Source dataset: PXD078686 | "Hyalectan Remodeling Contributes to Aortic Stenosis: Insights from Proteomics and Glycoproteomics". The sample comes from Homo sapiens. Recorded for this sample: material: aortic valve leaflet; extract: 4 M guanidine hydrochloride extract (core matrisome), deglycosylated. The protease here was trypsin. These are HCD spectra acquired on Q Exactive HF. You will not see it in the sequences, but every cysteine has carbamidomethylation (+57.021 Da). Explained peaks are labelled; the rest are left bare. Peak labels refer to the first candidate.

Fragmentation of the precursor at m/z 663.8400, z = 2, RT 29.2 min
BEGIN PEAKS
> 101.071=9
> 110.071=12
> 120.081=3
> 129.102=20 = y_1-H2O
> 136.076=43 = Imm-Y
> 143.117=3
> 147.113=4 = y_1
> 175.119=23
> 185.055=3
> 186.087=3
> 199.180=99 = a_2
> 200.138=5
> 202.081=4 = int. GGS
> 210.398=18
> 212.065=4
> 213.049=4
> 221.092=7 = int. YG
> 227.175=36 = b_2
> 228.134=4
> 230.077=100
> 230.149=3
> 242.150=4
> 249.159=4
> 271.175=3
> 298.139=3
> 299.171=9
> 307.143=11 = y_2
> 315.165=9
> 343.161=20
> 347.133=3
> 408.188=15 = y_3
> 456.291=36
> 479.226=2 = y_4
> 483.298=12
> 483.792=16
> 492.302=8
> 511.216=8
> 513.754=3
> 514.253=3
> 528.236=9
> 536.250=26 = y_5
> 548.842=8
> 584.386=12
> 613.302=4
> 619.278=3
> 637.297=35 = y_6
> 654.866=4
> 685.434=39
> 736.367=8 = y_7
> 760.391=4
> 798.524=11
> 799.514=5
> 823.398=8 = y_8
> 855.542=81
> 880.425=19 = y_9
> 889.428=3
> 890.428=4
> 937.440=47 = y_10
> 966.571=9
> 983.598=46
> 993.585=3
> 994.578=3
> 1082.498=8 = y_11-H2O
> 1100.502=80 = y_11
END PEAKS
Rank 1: IIYGGSVTGATCK
Estimated probability: 0.99
Other candidates: none in contention
PTMs: only the fixed ones | Formula: C57H95N15O19S | Calculated monoisotopic mass: 1325.6649 Da | Precursor mass error: +0.4 ppm | Matched intensity: 45% | Backbone bonds with an ion: 11 of 12 | Observed mass: 1325.665 Da | Order not shown by the fragments: none